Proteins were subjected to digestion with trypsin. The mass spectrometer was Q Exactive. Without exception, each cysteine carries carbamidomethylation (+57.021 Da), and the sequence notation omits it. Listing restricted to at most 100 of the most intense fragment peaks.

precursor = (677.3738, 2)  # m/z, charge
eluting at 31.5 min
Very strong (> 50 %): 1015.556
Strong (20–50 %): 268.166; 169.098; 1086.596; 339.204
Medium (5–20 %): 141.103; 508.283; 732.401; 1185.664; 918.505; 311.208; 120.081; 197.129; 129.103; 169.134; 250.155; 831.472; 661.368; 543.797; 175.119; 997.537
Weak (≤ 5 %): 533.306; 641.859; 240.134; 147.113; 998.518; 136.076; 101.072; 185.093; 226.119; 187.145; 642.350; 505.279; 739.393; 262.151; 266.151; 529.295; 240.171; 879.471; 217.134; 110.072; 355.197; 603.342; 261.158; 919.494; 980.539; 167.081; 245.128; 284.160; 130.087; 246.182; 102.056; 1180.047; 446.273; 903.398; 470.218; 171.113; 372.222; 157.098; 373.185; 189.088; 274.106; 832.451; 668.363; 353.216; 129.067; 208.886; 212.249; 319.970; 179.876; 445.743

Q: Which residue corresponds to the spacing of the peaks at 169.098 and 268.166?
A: The step is 99.068; valine (V) has residue mass 99.068 and matches it.

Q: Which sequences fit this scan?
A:
- APVAPSVAQSAISR	probable, 90%

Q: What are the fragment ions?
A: 101.072 immonium Q, 141.103 a2, 157.098 internal PS-CO, 167.081 internal PS-H2O, 169.098 b2, 169.134 internal PV-CO, 171.113 internal VA, 175.119 y1, 185.093 internal PS, 197.129 internal PV, 240.171 a3, 245.128 y2-NH3, 250.155 b3-H2O, 262.151 y2, 266.151 internal PSV-H2O, 268.166 b3, 284.160 internal PSV, 311.208 a4, 339.204 b4, 355.197 internal VAPS, 446.273 y4, 505.279 b6-H2O, 508.283 y10(2+), 533.306 y5, 543.797 y11(2+), 641.859 y13(2+), 661.368 y6, 732.401 y7, 831.472 y8, 918.505 y9, 997.537 y10-H2O, 998.518 y10-NH3, 1015.556 y10, 1086.596 y11, 1185.664 y12